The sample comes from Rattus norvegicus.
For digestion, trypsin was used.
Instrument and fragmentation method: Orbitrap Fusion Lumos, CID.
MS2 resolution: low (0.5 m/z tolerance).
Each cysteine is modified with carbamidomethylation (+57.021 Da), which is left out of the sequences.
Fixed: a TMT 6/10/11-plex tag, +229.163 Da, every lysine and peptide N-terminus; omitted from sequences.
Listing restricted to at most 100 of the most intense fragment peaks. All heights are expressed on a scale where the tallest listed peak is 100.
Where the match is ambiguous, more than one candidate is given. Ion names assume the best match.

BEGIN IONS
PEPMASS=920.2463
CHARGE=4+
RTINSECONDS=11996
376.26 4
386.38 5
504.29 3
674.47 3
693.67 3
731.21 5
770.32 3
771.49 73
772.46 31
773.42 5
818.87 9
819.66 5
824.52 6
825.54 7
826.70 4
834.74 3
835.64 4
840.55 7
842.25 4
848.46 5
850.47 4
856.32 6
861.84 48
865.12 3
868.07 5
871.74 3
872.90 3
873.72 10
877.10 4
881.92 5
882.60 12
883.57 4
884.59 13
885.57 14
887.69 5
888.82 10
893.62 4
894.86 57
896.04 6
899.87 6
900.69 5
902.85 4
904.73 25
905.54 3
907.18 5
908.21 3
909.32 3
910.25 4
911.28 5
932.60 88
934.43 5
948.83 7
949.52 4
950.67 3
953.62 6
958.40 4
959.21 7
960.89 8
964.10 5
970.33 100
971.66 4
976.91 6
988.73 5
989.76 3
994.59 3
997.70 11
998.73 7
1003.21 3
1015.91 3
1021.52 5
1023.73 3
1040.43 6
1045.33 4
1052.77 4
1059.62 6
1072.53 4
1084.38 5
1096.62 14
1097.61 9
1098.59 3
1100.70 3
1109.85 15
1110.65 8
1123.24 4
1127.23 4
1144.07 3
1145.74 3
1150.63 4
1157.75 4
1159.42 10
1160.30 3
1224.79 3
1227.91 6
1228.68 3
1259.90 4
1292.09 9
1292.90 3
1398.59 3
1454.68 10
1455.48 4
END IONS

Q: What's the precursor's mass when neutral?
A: Subtract 1.00728 from the m/z and multiply the result by 4: 3676.956 Da.

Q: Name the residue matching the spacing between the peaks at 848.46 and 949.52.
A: With a residue mass of 101.05, threonine (T) matches the gap of 101.06.

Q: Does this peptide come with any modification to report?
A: Yes. Modification entry: oxidation on M12.

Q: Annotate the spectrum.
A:
376.26,y1 +K
674.47,y4 +GLQ
771.49,y5 +P
884.59,y6 +L
997.70,y7 +L
1224.79,y9 +QV
848.46,b6
949.52,b7 +T
1109.85,b19^2
1159.42,b20^2 +V
818.87,b21^3 +H
894.86,b23^3 +QV
932.60,b24^3 +L
1454.68,b25^2 +L
970.33,b25^3
904.73,y23-H2O^3
861.84,y22^3 or b22^3
1096.62,y8 or b8
1292.09,y22^2 or b22^2
772.46,y5 M+1
950.67,b7 M+1
998.73,y7 M+1

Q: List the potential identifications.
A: SQSSNDTFPTAM[Oxidation]HIAAALEVHQVLLPGLQK (high)